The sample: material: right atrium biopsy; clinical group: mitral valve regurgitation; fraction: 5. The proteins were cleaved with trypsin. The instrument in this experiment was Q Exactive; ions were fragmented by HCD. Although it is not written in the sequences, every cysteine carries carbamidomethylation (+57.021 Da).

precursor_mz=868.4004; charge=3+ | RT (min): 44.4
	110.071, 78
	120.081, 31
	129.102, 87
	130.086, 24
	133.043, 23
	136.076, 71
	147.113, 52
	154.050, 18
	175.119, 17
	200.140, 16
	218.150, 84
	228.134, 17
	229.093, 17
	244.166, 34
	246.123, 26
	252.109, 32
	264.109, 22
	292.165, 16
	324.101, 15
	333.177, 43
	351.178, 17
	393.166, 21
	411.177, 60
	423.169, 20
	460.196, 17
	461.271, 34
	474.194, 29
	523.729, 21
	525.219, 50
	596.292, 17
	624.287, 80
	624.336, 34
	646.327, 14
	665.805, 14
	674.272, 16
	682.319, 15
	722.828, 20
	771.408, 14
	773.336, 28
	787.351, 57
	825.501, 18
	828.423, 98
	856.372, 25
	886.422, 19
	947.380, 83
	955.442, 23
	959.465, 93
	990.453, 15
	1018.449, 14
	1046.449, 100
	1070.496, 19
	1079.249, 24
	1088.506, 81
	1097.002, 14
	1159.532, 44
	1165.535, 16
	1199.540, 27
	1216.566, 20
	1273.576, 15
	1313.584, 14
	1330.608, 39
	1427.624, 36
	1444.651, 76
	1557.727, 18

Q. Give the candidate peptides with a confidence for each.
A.
- SWHNVYCVINNQEMGFYKDAK [99%]

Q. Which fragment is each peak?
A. [(147.113, "y1"), (218.150, "y2"), (333.177, "y3"), (461.271, "y4"), (624.336, "y5"), (771.408, "y6"), (828.423, "y7"), (959.465, "y8"), (1088.506, "y9"), (1216.566, "y10"), (1330.608, "y11"), (665.805, "y11^2"), (1444.651, "y12"), (722.828, "y12^2"), (1557.727, "y13"), (990.453, "y16^2"), (1097.002, "y18^2"), (1165.535, "y19^2"), (411.177, "b3"), (525.219, "b4"), (624.287, "b5"), (787.351, "b6"), (947.380, "b7"), (474.194, "b7^2"), (1046.449, "b8"), (523.729, "b8^2"), (1159.532, "b9"), (1273.576, "b10"), (129.102, "y1-H2O"), (130.086, "y1-NH3"), (200.140, "y2-H2O"), (1070.496, "y9-H2O"), (1199.540, "y10-NH3"), (1313.584, "y11-NH3"), (1427.624, "y12-NH3"), (393.166, "b3-H2O"), (246.123, "a2"), (596.292, "a5"), (1018.449, "a8"), (228.134, "internal-IN"), (229.093, "internal-NN"), (252.109, "internal-HN"), (292.165, "internal-YK"), (324.101, "internal-YC"), (351.178, "internal-HNV"), (423.169, "internal-VYC"), (110.071, "immonium H"), (120.081, "immonium F"), (133.043, "immonium C(cam)"), (136.076, "immonium Y")]